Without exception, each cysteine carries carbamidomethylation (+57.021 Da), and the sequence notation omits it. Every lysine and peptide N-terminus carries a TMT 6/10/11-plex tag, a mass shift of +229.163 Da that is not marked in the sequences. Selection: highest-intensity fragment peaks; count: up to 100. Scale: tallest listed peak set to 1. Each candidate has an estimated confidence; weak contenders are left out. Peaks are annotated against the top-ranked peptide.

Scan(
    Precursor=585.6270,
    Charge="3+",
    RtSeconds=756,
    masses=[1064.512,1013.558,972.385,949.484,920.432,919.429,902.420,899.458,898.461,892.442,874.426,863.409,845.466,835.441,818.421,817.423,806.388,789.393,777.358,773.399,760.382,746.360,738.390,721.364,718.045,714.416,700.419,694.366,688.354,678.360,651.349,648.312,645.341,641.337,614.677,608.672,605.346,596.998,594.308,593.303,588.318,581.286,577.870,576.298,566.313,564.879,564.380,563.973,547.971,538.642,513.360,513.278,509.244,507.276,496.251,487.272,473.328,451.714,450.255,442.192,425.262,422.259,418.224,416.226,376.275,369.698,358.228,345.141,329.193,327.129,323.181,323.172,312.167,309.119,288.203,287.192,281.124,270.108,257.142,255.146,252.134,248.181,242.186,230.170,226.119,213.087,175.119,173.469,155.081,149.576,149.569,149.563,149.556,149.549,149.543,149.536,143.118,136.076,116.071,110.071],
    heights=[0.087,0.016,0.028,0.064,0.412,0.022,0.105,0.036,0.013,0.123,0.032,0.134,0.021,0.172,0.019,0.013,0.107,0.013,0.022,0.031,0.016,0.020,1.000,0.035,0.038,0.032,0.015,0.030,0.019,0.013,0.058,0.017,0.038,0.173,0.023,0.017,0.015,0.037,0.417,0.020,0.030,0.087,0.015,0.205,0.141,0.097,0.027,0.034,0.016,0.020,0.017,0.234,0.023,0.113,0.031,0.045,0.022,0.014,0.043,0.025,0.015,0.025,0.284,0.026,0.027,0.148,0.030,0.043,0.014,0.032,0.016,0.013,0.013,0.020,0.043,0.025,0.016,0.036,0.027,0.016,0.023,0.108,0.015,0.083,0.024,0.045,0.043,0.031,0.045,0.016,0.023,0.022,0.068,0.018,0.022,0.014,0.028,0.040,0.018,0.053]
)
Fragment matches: 175.119 y1, 329.193 y3, 416.226 y4, 513.278 y5, 257.142 y5²⁺, 641.337 y7, 738.390 y8, 369.698 y8²⁺, 835.441 y9, 418.224 y9²⁺, 949.484 y11, 1064.512 y12, 581.286 y13²⁺, 287.192 b1, 450.255 b2, 507.276 b3, 594.308 b4, 806.388 b6, 863.409 b7, 920.432 b8, 255.146 y2-NH3, 312.167 y3-NH3, 496.251 y5-NH3, 721.364 y8-NH3, 818.421 y9-NH3, 576.298 b4-H2O, 902.420 b8-H2O, 422.259 a2, 566.313 a4, 892.442 a8, 155.081 internal-GP, 213.087 internal-PN[+0.9840], 226.119 internal-PGA, 252.134 internal-GPP, 270.108 internal-PN[+0.9840]G, 323.172 internal-PPGA, 327.129 internal-PN[+0.9840]GG, 136.076 immonium Y, 230.170 tag ion
First choice: GYGSPN[+0.9840]GGPPGAPSGPR - high
PTMs: deamidation on N6 | Error: +0.3 ppm | Intensity explained: 73% | Bonds covered: 14 of 16 | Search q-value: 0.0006 | Protein match: U1 small nuclear ribonucleoprotein 70 kDa-like protein (CTHT_0025670, G0S615) | Position in protein: 272-288 | Protein's organism: Chaetomium thermophilum

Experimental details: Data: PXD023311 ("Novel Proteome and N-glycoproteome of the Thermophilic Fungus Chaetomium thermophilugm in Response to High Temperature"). This sample is of Thermochaetoides thermophila origin. Conditions of this sample: strain: CGMCC 3.17990; material: mycelium; medium: CCM medium; time: 3 days growth; temperature: 30, 50 and 55 °C mixed in one TMT set; fraction: 15. The sample was digested using trypsin. These are HCD spectra acquired on Q Exactive Plus.